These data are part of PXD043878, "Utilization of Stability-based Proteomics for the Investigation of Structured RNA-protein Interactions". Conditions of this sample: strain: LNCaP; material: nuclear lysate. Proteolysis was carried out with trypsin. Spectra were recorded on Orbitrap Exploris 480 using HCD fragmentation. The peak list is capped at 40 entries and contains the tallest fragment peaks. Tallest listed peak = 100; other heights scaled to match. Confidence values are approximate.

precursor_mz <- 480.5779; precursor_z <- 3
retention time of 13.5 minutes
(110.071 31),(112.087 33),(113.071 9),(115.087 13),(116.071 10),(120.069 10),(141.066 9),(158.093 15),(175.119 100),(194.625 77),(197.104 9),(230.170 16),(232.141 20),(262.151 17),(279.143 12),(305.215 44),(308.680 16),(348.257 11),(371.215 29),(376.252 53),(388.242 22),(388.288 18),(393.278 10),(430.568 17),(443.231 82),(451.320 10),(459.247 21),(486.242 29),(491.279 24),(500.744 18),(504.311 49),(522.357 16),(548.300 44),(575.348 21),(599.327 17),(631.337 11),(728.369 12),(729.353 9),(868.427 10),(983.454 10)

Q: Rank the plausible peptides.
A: [TMTpro]-AN[Deamidated]GM[Oxidation]ELDGRR - high, 99%

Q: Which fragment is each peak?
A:
175.119  y1
194.625  y3 2+
376.252  b1
548.300  b3
305.215  intact tag
112.087  imm(R-NH3)
371.215  y3-NH3
486.242  y4-NH3
491.279  b2
388.242  y3
459.247  parent-CH4SO 3+
599.327  y5-NH3
308.680  y5 2+
158.093  y1-NH3
728.369  y6-NH3
348.257  a1
631.337  b4-CH4SO

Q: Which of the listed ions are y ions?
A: y1, y3 and y5.

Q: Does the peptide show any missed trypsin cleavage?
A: Number missed: 1, directly after R9.

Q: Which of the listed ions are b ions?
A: b1, b2 and b3.